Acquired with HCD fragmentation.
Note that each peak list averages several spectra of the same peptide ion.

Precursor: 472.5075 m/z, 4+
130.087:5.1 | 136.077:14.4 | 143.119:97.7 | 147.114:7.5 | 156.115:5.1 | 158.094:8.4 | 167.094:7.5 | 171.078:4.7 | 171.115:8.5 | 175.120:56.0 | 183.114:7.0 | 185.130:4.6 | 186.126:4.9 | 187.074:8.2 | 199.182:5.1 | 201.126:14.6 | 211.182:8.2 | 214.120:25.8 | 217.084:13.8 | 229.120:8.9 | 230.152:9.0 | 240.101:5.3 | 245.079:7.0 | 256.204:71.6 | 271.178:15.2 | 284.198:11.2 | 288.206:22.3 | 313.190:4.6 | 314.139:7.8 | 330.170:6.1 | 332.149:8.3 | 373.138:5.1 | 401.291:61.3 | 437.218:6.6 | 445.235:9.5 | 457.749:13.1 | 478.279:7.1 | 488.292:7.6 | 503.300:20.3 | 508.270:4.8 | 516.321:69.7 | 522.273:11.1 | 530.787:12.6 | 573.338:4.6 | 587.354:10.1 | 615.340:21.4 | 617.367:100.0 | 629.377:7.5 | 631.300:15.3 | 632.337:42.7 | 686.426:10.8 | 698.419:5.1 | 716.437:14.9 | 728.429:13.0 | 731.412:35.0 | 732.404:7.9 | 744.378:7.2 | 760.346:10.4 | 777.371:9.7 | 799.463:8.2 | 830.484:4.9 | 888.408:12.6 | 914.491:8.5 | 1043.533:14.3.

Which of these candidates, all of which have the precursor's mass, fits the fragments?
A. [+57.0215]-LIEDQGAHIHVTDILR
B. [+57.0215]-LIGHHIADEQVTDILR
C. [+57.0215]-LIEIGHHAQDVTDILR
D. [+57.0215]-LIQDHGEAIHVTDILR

Choice B, [+57.0215]-LIGHHIADEQVTDILR.

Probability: 90%
Alternative assignments: LIGH[+57.0215]HIADEQVTDILR (5%)
Ions assigned (best match): 617.37 y5 | 143.12 a1 | 256.20 a2 | 516.32 y4 | 401.29 y3 | 175.12 y1 | 288.21 y2 | 615.34 b5 | 271.18 y2-NH3 | 716.44 y6 | 201.13 internal VT | 1043.53 b9 | 217.08 internal TD | 457.75 b8(2+) | 728.43 b6 | 284.20 b2 | 522.27 b9(2+) | 587.35 a5 | 445.24 internal IGHH | 229.12 internal DI | 171.12 b1 | 914.49 b8 | 158.09 y1-NH3 | 332.15 internal GHH | 799.46 b7 | 187.07 internal AD | 478.28 b4 | 245.08 internal DE | 183.11 internal VT-H2O | 437.22 internal HIAD | 330.17 internal TDI | 698.42 y6-H2O | 373.14 internal DEQ | 185.13 internal IA